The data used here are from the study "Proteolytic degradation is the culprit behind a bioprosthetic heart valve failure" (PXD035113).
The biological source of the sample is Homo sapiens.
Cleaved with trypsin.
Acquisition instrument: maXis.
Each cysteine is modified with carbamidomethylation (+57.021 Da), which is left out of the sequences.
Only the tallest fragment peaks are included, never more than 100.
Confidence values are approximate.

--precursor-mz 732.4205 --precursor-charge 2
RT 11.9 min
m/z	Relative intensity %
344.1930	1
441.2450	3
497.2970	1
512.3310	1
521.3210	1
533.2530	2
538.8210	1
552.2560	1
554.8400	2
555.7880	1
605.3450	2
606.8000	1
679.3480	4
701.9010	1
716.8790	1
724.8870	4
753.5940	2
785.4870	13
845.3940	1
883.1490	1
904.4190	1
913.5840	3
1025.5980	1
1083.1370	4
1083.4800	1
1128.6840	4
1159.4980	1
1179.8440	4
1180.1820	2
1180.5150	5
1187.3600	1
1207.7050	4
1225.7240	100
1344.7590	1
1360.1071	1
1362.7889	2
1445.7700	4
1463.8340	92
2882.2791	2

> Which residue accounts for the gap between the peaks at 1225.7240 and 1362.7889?
A gap of 137.0649 fits histidine (H), residue mass 137.0589.

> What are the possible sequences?
THPSQKPLSITVR
Confidence in the match: confident, 99%

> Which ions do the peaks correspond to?
internal SQK 344.19, internal PSQK 441.25, y9(2+) 521.32, b5-H2O 533.25, b6 679.35, y7 785.49, y8 913.58, y10 1128.68, y11-H2O 1207.71, y11 1225.72, y12-H2O 1344.76, y12 1362.79, precursor 1463.83

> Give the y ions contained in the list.
y7, y8, y9, y10, y11 and y12.

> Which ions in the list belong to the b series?
b6.

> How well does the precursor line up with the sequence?
With a calculated m/z of 732.4201, the error comes to +0.6 ppm.